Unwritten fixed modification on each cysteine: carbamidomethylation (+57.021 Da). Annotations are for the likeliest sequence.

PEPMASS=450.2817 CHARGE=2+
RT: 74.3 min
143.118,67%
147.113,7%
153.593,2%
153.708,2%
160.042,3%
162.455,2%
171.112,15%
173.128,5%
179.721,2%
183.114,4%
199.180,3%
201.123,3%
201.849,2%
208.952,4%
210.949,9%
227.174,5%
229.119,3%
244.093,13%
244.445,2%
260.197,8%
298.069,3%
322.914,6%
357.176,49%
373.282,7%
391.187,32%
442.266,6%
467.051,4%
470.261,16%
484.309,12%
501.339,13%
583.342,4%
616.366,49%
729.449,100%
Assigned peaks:
m/z 729.45: y6
m/z 143.12: a2
m/z 616.37: y5
m/z 357.18: internal LQD
m/z 470.26: internal LQDI
m/z 171.11: b2
m/z 244.09: internal QD
m/z 260.20: y2
m/z 147.11: y1
m/z 373.28: y3
m/z 227.17: internal II
m/z 229.12: internal DI
m/z 201.12: internal DI-CO
m/z 199.18: internal II-CO
Leading candidate: AVLQDIIK
Estimated probability: 50%
Competing matches: AVLDQIIK (45%)
The order of two neighbouring residues is in doubt.

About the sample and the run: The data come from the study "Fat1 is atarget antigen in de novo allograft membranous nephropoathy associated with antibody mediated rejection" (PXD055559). The origin of the sample is Homo sapiens. Sample conditions: material: kidney allograft glomeruli (laser-microdissected, FFPE). Protease: trypsin. The mass spectrometer used for acquisition was Q Exactive.